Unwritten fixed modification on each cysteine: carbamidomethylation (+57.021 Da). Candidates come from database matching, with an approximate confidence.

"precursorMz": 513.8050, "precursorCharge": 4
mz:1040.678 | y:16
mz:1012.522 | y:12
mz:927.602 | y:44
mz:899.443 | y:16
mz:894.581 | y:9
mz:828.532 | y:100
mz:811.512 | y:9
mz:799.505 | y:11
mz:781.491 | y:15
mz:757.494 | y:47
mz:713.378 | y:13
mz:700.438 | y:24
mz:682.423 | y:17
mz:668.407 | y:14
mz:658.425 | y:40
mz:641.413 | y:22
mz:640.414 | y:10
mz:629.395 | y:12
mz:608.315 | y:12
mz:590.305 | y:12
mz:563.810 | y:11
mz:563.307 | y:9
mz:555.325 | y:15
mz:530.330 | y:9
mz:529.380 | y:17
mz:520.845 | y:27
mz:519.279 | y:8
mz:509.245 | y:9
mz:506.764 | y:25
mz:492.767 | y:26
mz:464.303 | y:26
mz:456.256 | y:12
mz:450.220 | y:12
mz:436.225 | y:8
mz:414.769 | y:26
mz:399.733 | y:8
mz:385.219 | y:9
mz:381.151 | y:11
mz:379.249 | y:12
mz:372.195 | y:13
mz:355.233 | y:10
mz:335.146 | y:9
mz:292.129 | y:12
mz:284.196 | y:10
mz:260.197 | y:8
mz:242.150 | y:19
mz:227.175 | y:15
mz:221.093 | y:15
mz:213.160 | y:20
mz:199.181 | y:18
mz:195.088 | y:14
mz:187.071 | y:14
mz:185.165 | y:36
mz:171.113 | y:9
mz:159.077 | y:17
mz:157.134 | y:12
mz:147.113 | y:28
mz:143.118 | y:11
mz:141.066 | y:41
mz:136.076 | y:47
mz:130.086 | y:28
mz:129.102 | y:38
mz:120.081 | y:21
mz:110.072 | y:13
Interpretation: ADGHKVYGAILVAVERLLK
Estimated probability: 99%
Chemical formula: C94H158N26O25 | Backbone bonds with an ion: 14 of 18 | Protein: TAF6-like RNA polymerase II p300/CBP-associated factor-associated factor 65 kDa subunit 6L (TAF6L, Q9Y6J9) | Species: Homo sapiens | Neutral mass: 2051.191 Da | Order not shown by the fragments: A1-D2, G3-H4, G8-A9, R16-L17
Fragment assignments: y1+ at 147.113; y2+ at 260.197; y4+ at 529.380; y5+ at 658.425; y6+ at 757.494; y6++ at 379.249; y7+ at 828.532; y7++ at 414.769; y8+ at 927.602; y8++ at 464.303; y9+ at 1040.678; y9++ at 520.845; y12++ at 641.413; b2+ at 187.071; b4+ at 381.151; b5+ at 509.245; b6+ at 608.315; b9+ at 899.443; b9++ at 450.220; b10+ at 1012.522; b10++ at 506.764; b11++ at 563.307; y1-H2O+ at 129.102; y1-NH3+ at 130.086; y5-H2O+ at 640.414; b6-H2O+ at 590.305; a2+ at 159.077; internal-VA-CO at 143.118; internal-VA at 171.113; internal-LV-CO at 185.165; internal-GH at 195.088; internal-IL-CO at 199.181; internal-LV at 213.160; internal-YG at 221.093; internal-IL at 227.175; internal-GAI at 242.150; internal-LVA at 284.196; internal-YGA at 292.129; internal-GAIL at 355.233; internal-VER at 385.219; internal-AVER at 456.256; H immonium at 110.072; Y immonium at 136.076; b11++ M+1 at 563.810

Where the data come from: In terms of species, the sample is from Homo sapiens. The peptides come from proteins digested with trypsin. Fragmentation type: HCD.